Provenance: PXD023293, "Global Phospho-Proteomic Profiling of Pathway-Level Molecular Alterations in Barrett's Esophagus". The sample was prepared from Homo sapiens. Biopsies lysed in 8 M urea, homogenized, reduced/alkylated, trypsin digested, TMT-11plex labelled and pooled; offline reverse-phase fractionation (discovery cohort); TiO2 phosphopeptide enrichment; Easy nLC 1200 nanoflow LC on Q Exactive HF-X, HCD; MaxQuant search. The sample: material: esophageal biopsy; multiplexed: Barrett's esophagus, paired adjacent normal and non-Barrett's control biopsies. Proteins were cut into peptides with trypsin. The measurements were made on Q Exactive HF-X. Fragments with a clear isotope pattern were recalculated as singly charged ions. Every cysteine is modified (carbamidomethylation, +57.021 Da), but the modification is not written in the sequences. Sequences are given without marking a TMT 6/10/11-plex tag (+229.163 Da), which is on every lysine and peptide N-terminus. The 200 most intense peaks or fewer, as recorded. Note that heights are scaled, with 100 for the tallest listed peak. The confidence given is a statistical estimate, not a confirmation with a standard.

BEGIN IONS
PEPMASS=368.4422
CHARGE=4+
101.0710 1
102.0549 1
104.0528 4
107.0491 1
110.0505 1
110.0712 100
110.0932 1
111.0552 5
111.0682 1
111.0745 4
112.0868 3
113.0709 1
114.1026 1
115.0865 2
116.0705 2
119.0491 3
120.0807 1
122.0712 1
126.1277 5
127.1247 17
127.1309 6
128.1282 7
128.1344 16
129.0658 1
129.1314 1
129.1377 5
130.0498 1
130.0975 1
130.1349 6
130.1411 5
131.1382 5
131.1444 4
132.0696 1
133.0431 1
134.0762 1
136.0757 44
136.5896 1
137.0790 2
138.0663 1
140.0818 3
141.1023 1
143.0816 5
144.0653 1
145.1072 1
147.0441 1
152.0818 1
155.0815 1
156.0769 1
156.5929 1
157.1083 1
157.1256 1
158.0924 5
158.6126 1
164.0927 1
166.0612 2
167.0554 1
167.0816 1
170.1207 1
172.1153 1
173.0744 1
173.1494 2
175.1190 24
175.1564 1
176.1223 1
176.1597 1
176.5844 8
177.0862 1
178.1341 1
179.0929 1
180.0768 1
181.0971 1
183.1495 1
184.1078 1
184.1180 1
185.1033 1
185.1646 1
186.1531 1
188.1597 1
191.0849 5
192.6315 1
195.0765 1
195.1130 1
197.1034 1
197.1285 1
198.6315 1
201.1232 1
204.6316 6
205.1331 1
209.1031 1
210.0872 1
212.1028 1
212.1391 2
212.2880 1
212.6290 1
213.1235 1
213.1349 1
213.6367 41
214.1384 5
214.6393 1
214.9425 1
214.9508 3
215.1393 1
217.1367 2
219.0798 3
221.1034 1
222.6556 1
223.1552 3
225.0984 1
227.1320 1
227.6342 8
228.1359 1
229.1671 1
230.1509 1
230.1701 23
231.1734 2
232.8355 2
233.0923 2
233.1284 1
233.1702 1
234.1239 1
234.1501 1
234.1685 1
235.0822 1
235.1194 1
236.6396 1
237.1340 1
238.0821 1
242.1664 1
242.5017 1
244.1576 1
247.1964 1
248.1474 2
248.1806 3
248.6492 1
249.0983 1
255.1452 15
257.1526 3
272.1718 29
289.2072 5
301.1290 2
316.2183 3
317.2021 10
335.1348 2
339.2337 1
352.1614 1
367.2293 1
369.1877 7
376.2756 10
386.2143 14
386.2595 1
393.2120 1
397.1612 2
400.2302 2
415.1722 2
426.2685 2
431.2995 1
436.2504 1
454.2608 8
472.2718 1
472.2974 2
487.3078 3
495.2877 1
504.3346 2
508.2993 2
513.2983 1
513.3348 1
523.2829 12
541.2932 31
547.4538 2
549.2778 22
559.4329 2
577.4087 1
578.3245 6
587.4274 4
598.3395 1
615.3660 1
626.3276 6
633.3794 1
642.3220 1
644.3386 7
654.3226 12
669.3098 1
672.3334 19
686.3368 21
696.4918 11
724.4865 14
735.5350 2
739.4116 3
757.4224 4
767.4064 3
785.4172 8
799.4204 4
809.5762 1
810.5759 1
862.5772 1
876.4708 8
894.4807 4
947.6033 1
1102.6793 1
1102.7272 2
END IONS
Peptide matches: {"SHSMIHYNPR": "confident"}
Modified residues: only the fixed ones
Formula: C61[13C]4H100N19[15N]O17S
Precursor mass error: -0.2 ppm
Bonds covered: 9 of 9
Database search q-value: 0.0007
Protein: Olfactomedin-like protein 1 (OLFML1, Q6UWY5)
Species: Homo sapiens
Neutral mass: 1469.740 Da
Residues the ladder does not order: none
Assigned peaks: 104.05 immonium M, 110.07 immonium H, 112.09 immonium R-NH3, 126.13 reporter, 127.12 reporter, 127.13 reporter, 128.13 reporter, 128.13 reporter, 129.13 reporter, 129.14 reporter, 130.13 reporter, 130.14 reporter, 131.14 reporter, 131.14 reporter, 136.08 immonium Y, 136.59 y2 2+, 137.08 immonium Y isotope, 157.11 y1-H2O, 158.09 y1-NH3, 175.12 y1, 176.12 y1 isotope, 184.11 internal-NP-CO, 191.08 internal-SM-CO, 197.10 internal-HS-CO, 212.10 internal-NP, 219.08 internal-SM, 225.10 internal-HS, 227.63 b2 2+, 228.14 b2 2+ isotope, 230.17 whole tag, 231.17 whole tag isotope, 255.15 y2-NH3, 272.17 y2, 289.21 a1, 301.13 internal-HY, 317.20 b1, 386.21 y3, 393.21 b5 2+, 415.17 internal-HYN, 426.27 a2, 436.25 b2-H2O, 454.26 b2, 513.30 a3, 523.28 b3-H2O, 541.29 b3, 549.28 y4, 644.34 a4, 654.32 b4-H2O, 669.31 y5-NH3, 672.33 b4, 686.34 y5, 757.42 a5, 767.41 b5-H2O, 785.42 b5, 799.42 y6